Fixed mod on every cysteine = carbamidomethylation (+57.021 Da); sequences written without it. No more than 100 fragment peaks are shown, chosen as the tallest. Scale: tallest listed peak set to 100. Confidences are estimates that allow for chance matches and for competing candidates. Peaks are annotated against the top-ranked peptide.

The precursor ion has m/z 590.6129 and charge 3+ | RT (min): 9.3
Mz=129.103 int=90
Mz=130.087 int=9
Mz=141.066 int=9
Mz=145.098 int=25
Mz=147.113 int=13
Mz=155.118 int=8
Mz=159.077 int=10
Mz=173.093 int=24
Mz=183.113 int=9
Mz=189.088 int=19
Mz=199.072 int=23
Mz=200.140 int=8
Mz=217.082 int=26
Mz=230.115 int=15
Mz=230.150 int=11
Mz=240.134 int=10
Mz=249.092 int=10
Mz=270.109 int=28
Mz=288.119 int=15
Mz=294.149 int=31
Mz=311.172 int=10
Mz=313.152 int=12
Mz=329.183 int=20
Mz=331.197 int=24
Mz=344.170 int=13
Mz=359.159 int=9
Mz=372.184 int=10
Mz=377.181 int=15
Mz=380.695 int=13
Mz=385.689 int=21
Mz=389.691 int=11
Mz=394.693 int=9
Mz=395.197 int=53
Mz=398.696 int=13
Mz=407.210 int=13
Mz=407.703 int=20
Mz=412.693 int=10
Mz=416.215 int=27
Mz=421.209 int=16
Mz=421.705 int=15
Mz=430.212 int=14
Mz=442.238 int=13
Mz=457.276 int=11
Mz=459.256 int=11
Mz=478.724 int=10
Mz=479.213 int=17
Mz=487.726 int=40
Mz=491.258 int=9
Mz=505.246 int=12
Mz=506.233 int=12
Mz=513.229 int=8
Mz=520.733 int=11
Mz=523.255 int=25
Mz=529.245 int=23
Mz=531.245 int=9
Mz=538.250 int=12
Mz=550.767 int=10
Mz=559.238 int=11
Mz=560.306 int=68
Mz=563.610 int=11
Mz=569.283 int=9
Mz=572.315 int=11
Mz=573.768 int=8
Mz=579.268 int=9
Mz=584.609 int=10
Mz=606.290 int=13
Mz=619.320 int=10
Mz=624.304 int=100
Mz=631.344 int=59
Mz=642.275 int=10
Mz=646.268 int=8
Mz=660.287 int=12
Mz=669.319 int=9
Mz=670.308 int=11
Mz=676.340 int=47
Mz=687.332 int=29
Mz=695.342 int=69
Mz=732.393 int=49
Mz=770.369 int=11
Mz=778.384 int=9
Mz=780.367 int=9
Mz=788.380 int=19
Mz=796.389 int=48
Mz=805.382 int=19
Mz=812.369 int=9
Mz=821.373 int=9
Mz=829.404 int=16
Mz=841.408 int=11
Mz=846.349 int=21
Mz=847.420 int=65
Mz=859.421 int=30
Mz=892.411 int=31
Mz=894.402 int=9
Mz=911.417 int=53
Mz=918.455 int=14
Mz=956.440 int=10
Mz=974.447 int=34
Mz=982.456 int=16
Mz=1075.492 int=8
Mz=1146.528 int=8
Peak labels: 147.113: y1 +K; 294.149: y2 +M(ox); 395.197: y3 +T; 523.255: y4 +Q; 624.304: y5 +T; 695.342: y6 +A; 796.389: y7 +T; 398.696: y7++; 911.417: y8 +D; 982.456: y9 +A; 821.373: y15++; 200.140: b2 +KA; 329.183: b3 +E; 457.276: b4 +K; 687.332: b6 +DD; 344.170: b6++; 788.380: b7 +T; 394.693: b7++; 859.421: b8 +A; 430.212: b8++; 974.447: b9 +D; 487.726: b9++; 1075.492: b10 +T; 538.250: b10++; 1146.528: b11 +A; 573.768: b11++; 812.369: b15++; 129.103: y1-H2O; 130.087: y1-NH3; 230.150: y2-CH4SO; 331.197: y3-CH4SO; 459.256: y4-CH4SO; 505.246: y4-H2O; 506.233: y4-NH3; 560.306: y5-CH4SO; 606.290: y5-H2O; 631.344: y6-CH4SO; 732.393: y7-CH4SO; 778.384: y7-H2O; 389.691: y7-H2O++; 847.420: y8-CH4SO; 918.455: y9-CH4SO; 183.113: b2-NH3; 311.172: b3-H2O; 669.319: b6-H2O; 670.308: b6-NH3; 770.369: b7-H2O; 385.689: b7-H2O++; 841.408: b8-H2O; 421.209: b8-H2O++; 956.440: b9-H2O; 478.724: b9-H2O++; 479.213: b9-NH3++; 529.245: b10-H2O++; 569.283: prec-CH4SO+++; 584.609: prec-H2O+++; 145.098: int TA-CO; 173.093: int TA; 189.088: int DT-CO; 199.072: int DT-H2O; 217.082: int DT; 230.115: int TQ; 249.092: int TM(ox); 270.109: int DTA-H2O; 288.119: int DTA; 359.159: int KDD
Plausible peptides:
  KAEKDDTADTATQTM(ox)K (0.99)
Mods: oxidation on M15
Molecular formula: C70H120N20O31S
Monoisotopic mass: 1768.8149 Da
Mass error: +1.1 ppm
Protein: Eukaryotic translation initiation factor 3 subunit G (TIF35, A0A2H3HAH5)
Residues: 112-127
Measured neutral mass: 1768.817 Da
Stretches of unproven order: none

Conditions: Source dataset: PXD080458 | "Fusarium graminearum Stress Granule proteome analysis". Source organism: Fusarium graminearum. Digestion enzyme: trypsin. MS/MS acquired on Q Exactive.